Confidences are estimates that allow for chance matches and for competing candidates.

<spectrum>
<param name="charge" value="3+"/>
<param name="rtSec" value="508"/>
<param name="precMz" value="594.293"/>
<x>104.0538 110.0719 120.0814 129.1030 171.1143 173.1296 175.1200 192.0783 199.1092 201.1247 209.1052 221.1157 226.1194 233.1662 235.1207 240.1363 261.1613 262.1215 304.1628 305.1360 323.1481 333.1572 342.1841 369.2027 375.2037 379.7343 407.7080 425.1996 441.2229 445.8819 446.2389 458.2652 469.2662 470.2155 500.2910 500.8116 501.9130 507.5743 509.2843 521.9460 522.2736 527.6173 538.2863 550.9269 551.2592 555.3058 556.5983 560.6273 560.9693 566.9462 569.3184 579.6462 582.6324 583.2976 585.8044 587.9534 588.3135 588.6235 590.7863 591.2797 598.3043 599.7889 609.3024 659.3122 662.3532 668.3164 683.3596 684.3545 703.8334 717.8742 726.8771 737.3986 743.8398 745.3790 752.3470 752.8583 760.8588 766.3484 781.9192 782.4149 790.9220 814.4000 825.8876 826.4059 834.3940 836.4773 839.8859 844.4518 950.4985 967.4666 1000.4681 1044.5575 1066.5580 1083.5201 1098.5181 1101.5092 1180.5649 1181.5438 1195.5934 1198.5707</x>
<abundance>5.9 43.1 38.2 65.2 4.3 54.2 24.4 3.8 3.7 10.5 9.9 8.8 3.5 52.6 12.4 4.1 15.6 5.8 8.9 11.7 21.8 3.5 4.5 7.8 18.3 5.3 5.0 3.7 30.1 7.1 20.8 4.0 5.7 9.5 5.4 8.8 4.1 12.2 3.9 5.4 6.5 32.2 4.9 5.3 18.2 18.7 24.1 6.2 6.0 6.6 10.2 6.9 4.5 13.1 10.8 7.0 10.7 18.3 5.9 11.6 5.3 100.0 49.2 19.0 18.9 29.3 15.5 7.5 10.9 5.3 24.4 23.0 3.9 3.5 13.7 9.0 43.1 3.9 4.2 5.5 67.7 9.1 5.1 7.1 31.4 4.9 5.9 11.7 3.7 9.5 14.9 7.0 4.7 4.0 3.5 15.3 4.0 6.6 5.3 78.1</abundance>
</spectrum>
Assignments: 175.1200 y1; 304.1628 y2; 441.2229 y3; 221.1157 y3++; 569.3184 y4; 683.3596 y5; 342.1841 y5++; 814.4000 y6; 407.7080 y6++; 1000.4681 y8; 1101.5092 y9; 551.2592 y9++; 1198.5707 y10; 599.7889 y10++; 668.3164 y11++; 703.8334 y12++; 760.8588 y13++; 507.5743 y13+++; 834.3940 y14++; 556.5983 y14+++; 261.1613 b2; 375.2037 b3; 446.2389 b4; 583.2976 b5; 967.4666 b9; 1098.5181 b10; 1180.5649 y10-H2O; 1181.5438 y10-NH3; 590.7863 y10-H2O++; 591.2797 y10-NH3++; 659.3122 y11-H2O++; 752.3470 y13-NH3++; 825.8876 y14-NH3++; 233.1662 a2; 555.3058 a5; 588.6235 prec-NH3+++; 171.1143 int(PT-CO); 199.1092 int(PT); 209.1052 int(AH); 235.1207 int(HP); 262.1215 int(FN); 323.1481 int(NAH); 333.1572 int(FNA); 470.2155 int(FNAH); 104.0538 M immonium; 110.0719 H immonium; 120.0814 F immonium
Sequences that fit:
- LFNAHPTGEMNKHER | confident, 99%
Elemental formula: C76H117N25O23S
Theoretical neutral mass: 1779.8475 Da
Backbone bonds with an ion: 13 of 14
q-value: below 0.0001
Protein: succinate dehydrogenase (DEACI_2531, A0A8S0WZ93)
Precursor neutral mass: 1779.857 Da
Probably mixed in: TVKEKEETVKYAAER (3+, m/z 594.32): 201.1247 b2; 458.2652 b4; 609.3024 y5; 737.3986 y6; 1044.5575 b9; 1066.5580 y9; 1195.5934 y10

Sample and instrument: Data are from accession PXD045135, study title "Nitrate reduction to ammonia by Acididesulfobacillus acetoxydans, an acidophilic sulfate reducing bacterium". Organism of origin: Acididesulfobacillus acetoxydans. Experimental condition: strain: DSM 29876; material: cells; medium: anoxic basal medium with glycerol and yeast extract; time: mid-exponential phase; treatment: nitrate as electron acceptor (20 mM nitrate). The proteins had been digested by trypsin. The fragmentation method was HCD, and the measurements were made on Orbitrap Exploris 480.